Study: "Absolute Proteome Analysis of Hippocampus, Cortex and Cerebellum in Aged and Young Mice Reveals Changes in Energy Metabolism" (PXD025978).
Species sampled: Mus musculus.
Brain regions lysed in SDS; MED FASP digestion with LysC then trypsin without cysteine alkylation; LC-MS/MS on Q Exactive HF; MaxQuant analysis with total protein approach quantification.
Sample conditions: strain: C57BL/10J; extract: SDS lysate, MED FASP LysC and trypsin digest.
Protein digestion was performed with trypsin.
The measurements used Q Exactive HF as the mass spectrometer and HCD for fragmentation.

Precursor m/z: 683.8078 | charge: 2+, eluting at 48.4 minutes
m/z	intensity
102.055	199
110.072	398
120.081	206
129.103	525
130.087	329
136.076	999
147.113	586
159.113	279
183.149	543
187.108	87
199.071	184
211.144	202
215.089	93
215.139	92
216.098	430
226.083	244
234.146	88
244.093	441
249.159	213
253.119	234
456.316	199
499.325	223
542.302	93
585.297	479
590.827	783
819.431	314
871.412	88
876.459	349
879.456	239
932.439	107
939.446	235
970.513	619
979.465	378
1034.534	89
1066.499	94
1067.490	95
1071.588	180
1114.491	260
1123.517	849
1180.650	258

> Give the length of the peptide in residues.
13 amino acid residues.

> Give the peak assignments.
imm E	102.055
imm Y	136.076
a2	216.098
b2-H2O	226.083
b2	244.093
y2	253.119
y7	819.431
y8	876.459
y9	979.465
y10	1066.499
b11	1114.491
y11	1123.517

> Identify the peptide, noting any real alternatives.
1. NEGSCGPARIEYA: 0.99

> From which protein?
StAR-related lipid transfer protein 7, mitochondrial (Stard7, Q8R1R3), residues 361 to 373.

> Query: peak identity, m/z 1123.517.
m/z 1123.517 corresponds to y11, i.e. the last 11 residues (GSCGPARIEYA), charge 1+.

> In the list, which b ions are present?
b2 and b11.

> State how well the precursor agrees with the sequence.
The computed m/z is 683.8064; the error is therefore +2.0 ppm.